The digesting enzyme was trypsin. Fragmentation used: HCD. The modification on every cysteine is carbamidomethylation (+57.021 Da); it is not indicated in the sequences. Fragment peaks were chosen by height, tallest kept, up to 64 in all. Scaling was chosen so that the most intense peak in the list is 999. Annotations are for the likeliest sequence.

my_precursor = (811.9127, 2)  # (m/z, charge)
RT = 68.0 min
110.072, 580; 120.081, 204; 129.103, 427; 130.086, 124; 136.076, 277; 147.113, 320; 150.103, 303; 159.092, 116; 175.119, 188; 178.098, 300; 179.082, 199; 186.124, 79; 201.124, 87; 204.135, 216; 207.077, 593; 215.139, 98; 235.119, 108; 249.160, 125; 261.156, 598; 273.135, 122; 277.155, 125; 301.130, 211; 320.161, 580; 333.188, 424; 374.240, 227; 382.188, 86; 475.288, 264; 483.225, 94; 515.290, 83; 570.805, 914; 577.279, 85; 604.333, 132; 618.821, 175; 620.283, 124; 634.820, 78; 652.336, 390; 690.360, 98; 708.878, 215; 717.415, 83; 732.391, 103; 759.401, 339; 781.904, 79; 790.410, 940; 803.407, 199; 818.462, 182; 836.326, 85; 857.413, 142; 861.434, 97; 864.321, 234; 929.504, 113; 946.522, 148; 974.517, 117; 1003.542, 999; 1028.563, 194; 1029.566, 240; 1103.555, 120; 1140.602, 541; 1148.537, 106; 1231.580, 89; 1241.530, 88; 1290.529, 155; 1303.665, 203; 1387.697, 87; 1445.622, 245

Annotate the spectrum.
147.113 -> y1, 204.135 -> y2, 261.156 -> y3, 374.240 -> y4, 475.288 -> y5, 604.333 -> y6, 717.415 -> y7, 818.462 -> y8, 946.522 -> y9, 1003.542 -> y10, 1140.602 -> y11, 570.805 -> y11²⁺, 1303.665 -> y12, 652.336 -> y12²⁺, 708.878 -> y13²⁺, 207.077 -> b1, 320.161 -> b2, 483.225 -> b3, 620.283 -> b4, 1148.537 -> b9, 129.103 -> y1-H2O, 130.086 -> y1-NH3, 186.124 -> y2-H2O, 1231.580 -> b10-H2O, 179.082 -> a1, 803.407 -> parent-NH3²⁺, 215.139 -> int. TL, 249.160 -> int. LY-CO, 273.135 -> int. YH-CO, 277.155 -> int. LY, 301.130 -> int. YH, 110.072 -> immonium H, 136.076 -> immonium Y

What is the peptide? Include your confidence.
(+43.01)-YLYHGQTLETLGGK - 99%

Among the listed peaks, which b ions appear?
b1, b2, b3, b4 and b9.

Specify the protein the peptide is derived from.
Transforming growth factor-beta-induced protein ig-h3 (TGFBI, Q15582), residues 448 to 461.

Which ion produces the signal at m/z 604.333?
m/z 604.333 is labelled y6, which refers to the last 6 residues (ETLGGK), charge 1+.